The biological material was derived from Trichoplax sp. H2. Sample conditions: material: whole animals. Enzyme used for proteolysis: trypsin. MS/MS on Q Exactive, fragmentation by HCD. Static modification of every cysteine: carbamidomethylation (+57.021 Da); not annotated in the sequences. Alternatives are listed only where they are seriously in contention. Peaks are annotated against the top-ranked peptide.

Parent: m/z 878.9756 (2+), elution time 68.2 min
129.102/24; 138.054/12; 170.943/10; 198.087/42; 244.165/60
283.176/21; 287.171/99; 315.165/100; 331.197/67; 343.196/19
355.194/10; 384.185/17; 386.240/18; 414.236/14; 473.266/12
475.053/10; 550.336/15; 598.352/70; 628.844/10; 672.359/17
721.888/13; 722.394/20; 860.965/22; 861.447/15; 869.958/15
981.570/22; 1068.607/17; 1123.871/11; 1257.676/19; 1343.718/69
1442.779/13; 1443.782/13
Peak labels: 129.102 y1-H2O+, 198.087 b3-H2O+, 244.165 y2+, 283.176 internal-PGK, 287.171 a4+, 315.165 b4+, 331.197 y3+, 343.196 internal-SGVV, 355.194 internal-PAVS, 386.240 a5+, 414.236 b5+, 550.336 internal-PGKPAV, 598.352 y6+, 628.844 y13++, 672.359 y14++, 721.888 y15++, 722.394 y15++ iso1, 981.570 y10+, 1068.607 y11+, 1343.718 y14+, 1442.779 y15+, 1443.782 y15+ iso1
Peptide: ASGVVSSTSTPGKPAVSPK (confidence 0.90)
PTMs: none
Elemental formula: C75H129N21O27
Intensity explained: 84%
Protein match: C-CAP/cofactor C-like domain-containing protein (TRIADDRAFT_63338, B3S128)
Order not shown by the fragments: A1-V4, S7-T8, T10-K13, P14-V16, P18-K19